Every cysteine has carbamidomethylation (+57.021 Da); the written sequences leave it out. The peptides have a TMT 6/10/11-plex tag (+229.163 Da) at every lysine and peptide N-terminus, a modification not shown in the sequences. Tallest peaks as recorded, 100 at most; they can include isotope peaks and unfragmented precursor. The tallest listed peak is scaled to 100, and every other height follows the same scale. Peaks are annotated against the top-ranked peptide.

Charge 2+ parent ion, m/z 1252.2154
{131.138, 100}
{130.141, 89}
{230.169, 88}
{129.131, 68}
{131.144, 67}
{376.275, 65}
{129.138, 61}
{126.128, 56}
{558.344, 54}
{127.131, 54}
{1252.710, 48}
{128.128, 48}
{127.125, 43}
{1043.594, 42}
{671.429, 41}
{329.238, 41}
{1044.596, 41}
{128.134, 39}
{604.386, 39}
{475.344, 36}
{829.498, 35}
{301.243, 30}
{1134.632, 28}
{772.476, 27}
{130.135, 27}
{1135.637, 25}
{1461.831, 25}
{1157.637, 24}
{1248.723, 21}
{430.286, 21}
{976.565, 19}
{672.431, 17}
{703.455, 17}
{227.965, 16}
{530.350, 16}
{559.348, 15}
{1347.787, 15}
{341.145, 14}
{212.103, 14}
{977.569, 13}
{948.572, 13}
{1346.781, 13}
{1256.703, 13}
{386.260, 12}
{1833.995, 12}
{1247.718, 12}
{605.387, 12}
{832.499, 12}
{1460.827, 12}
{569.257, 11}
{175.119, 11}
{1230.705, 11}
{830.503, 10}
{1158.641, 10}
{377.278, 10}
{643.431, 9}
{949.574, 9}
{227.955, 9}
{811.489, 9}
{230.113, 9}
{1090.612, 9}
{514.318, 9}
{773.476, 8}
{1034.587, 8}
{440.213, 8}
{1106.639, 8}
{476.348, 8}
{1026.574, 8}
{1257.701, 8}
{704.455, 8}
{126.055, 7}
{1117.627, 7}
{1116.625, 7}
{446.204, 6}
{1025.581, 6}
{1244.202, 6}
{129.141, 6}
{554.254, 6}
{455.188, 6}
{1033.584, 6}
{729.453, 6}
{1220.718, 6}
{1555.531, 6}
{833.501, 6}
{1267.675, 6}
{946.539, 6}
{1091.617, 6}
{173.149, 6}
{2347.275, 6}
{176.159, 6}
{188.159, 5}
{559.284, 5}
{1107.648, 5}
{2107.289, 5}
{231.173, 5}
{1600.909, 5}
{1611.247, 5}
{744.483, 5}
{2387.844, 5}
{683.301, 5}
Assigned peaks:
376.275 y1
475.344 y2
604.386 y3
703.455 y4
832.499 y5
946.539 y6
1043.594 y7
1157.637 y8
1256.703 y9
329.238 b1
430.286 b2
558.344 b3
671.429 b4
772.476 b5
829.498 b6
976.565 b7
1033.584 b8
1134.632 b9
1247.718 b10
1346.781 b11
1460.827 b12
1025.581 y7-H2O
1026.574 y7-NH3
811.489 b6-H2O
1116.625 b9-H2O
301.243 a1
530.350 a3
643.431 a4
744.483 a5
948.572 a7
1106.639 a9
212.103 internal NP
230.113 internal TQ
341.145 internal PNE
440.213 internal PNEV
455.188 internal NPNE
569.257 internal PNEVE
230.169 intact tag
126.128 reporter ion
127.125 reporter ion
127.131 reporter ion
128.128 reporter ion
128.134 reporter ion
129.131 reporter ion
129.138 reporter ion
129.141 reporter ion
130.135 reporter ion
130.141 reporter ion
131.138 reporter ion
131.144 reporter ion
231.173 intact tag isotope
377.278 y1 isotope
476.348 y2 isotope
559.348 b3 isotope
605.387 y3 isotope
672.431 b4 isotope
704.455 y4 isotope
773.476 b5 isotope
830.503 b6 isotope
833.501 y5 isotope
949.574 a7 isotope
977.569 b7 isotope
1044.596 y7 isotope
1107.648 a9 isotope
1117.627 b9-H2O isotope
1135.637 b9 isotope
1158.641 y8 isotope
1257.701 y9 isotope
1347.787 b11 isotope
Hits:
- VTQLTGFGTIVNPNEVEVK (99%)
Theoretical neutral mass: 2502.4099 Da; Intensity explained: 85%; Source protein: Dihydrolipoyl dehydrogenase (Dld, Q9VVL7); Organism: Drosophila melanogaster; Measured neutral mass: 2502.416 Da; Order not fixed by the main ion series: none

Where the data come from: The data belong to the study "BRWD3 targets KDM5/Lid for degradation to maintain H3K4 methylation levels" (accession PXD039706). The sample analysed here came from Drosophila melanogaster. The sample was digested using trypsin. The spectra come from Orbitrap Fusion, and fragmentation was by HCD.